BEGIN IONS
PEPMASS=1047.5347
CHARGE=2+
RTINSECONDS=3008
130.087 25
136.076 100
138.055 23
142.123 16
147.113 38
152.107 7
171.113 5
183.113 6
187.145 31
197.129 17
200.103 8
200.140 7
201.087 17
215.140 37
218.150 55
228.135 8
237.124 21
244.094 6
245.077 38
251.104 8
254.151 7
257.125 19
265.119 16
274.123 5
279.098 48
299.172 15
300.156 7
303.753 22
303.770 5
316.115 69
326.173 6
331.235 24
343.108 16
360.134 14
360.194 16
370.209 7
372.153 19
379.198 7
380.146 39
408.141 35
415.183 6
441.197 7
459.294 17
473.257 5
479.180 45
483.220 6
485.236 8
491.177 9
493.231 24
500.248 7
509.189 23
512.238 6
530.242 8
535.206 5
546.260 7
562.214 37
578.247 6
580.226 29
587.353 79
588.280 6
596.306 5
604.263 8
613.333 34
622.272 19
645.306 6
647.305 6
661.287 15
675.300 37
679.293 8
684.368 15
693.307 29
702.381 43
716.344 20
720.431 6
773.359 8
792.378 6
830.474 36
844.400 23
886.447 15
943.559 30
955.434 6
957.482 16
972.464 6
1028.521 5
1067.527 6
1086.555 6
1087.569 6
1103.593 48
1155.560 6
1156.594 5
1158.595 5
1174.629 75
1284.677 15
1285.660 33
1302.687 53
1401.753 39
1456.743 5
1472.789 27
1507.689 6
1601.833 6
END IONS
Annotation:
* 147.113 = y1
* 218.150 = y2
* 331.235 = y3
* 459.294 = y4
* 587.353 = y6
* 702.381 = y7
* 830.474 = y8
* 943.559 = y9
* 1103.593 = y10
* 1174.629 = y11
* 1302.687 = y12
* 1401.753 = y13
* 1472.789 = y14
* 1601.833 = y15
* 215.140 = b2
* 493.231 = b4
* 622.272 = b5
* 693.307 = b6
* 792.378 = b7
* 130.087 = y1-NH3
* 200.140 = y2-H2O
* 684.368 = y7-H2O
* 1086.555 = y10-NH3
* 1284.677 = y12-H2O
* 1285.660 = y12-NH3
* 197.129 = b2-H2O
* 360.194 = b3-H2O
* 604.263 = b5-H2O
* 675.300 = b6-H2O
* 187.145 = a2
* 171.113 = internal-AV
* 200.103 = internal-QA
* 201.087 = internal-EA
* 228.135 = internal-VQ
* 237.124 = internal-TY-CO
* 244.094 = internal-DGA
* 245.077 = internal-DE
* 251.104 = internal-YD-CO
* 257.125 = internal-GAQ
* 265.119 = internal-TY
* 274.123 = internal-C[Carbamidomethyl]L
* 279.098 = internal-YD
* 299.172 = internal-AVQ
* 300.156 = internal-EAV
* 316.115 = internal-DEA
* 360.134 = internal-QAC[Carbamidomethyl]
* 370.209 = internal-AVQA
* 372.153 = internal-DGAQ
* 380.146 = internal-TYD
* 408.141 = internal-YDE
* 415.183 = internal-DEAV
* 473.257 = internal-AC[Carbamidomethyl]LK
* 479.180 = internal-YDEA
* 509.189 = internal-TYDE
* 136.076 = Imm-Y
Interpretation: LTYDEAVQAC[Carbamidomethyl]LKDGAQIAK (99%)
Mods: carbamidomethylation on C10 | Formula: C90H148N24O31S | Theoretical neutral mass: 2093.0463 Da | From protein: Hyaluronan and proteoglycan link protein 1 (HAPLN1, Q28381) | Location: 270-288 | Precursor neutral mass: 2093.055 Da

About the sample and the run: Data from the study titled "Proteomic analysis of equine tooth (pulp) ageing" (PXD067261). Source organism: Equus caballus. Sample conditions: material: dental pulp of cheek tooth; extract: guanidine hydrochloride extract. The protease used was trypsin. The data come from Q Exactive HF.